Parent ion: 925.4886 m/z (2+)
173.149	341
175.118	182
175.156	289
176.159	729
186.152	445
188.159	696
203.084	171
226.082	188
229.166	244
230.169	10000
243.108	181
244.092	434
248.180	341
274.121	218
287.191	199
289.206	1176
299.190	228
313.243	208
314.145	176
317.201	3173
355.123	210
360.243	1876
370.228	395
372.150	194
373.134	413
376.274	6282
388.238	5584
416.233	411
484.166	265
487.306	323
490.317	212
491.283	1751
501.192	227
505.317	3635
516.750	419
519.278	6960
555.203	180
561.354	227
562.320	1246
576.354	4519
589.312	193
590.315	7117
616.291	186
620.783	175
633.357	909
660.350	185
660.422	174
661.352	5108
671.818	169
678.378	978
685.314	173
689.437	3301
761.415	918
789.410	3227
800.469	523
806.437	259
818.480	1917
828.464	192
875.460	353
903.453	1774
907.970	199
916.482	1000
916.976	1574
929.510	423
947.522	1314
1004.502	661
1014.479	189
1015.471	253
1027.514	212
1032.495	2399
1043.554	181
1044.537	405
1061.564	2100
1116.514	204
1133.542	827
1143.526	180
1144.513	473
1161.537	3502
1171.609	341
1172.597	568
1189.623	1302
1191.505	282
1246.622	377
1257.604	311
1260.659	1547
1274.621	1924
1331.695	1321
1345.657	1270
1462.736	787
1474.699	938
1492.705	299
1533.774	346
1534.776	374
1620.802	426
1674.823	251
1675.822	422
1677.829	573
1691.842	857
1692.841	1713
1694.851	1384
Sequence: [+229.1629]-SAMAAQNEELAEK[+229.1629] (99%)
Calculated monoisotopic mass: 1848.9657 Da
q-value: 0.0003
Taxon: Drosophila melanogaster
Measured neutral mass: 1848.963 Da
Order not shown by the fragments: none
Identified fragments: 203.084 [internal-AM] | 226.082 [internal-NE-H2O] | 230.169 [tag ion] | 243.108 [internal-QN] | 244.092 [internal-NE] | 274.121 [internal-AMA] | 289.206 [a1] | 314.145 [internal-AQN] | 317.201 [b1] | 355.123 [internal-NEE-H2O] | 360.243 [a2] | 370.228 [b2-H2O] | 372.150 [internal-QNE] | 373.134 [internal-NEE] | 376.274 [y1] | 388.238 [b2] | 487.306 [y2-H2O] | 491.283 [a3] | 501.192 [internal-QNEE] | 505.317 [y2] | 519.278 [b3] | 562.320 [a4] | 576.354 [y3] | 590.315 [b4] | 633.357 [a5] | 661.352 [b5] | 689.437 [y4] | 761.415 [a6] | 789.410 [b6] | 800.469 [y5-H2O] | 818.480 [y5] | 875.460 [a7] | 903.453 [b7] | 916.482 [precursor-H2O++] | 916.976 [precursor-NH3++] | 929.510 [y6-H2O] | 947.522 [y6] | 1004.502 [a8] | 1014.479 [b8-H2O] | 1015.471 [b8-NH3] | 1032.495 [b8] | 1043.554 [y7-H2O] | 1044.537 [y7-NH3] | 1061.564 [y7] | 1133.542 [a9] | 1143.526 [b9-H2O] | 1144.513 [b9-NH3] | 1161.537 [b9] | 1171.609 [y8-H2O] | 1172.597 [y8-NH3] | 1189.623 [y8] | 1246.622 [a10] | 1257.604 [b10-NH3] | 1260.659 [y9] | 1274.621 [b10] | 1331.695 [y10] | 1345.657 [b11] | 1462.736 [y11] | 1474.699 [b12] | 1533.774 [y12] | 1534.776 [y12 M+1]

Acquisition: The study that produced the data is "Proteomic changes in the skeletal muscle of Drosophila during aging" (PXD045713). Sample from Drosophila melanogaster. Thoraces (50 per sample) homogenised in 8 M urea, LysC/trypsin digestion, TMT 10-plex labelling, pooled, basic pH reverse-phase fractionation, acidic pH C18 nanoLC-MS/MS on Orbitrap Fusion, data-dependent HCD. The sample: run type: fraction series; strain: w1118; material: thorax (skeletal muscle), male; mixed conditions: age 1 week and 8 weeks; fraction: 4. Digestion of the proteins employed trypsin. The mass spectrometer used was Orbitrap Fusion, with HCD as the fragmentation method.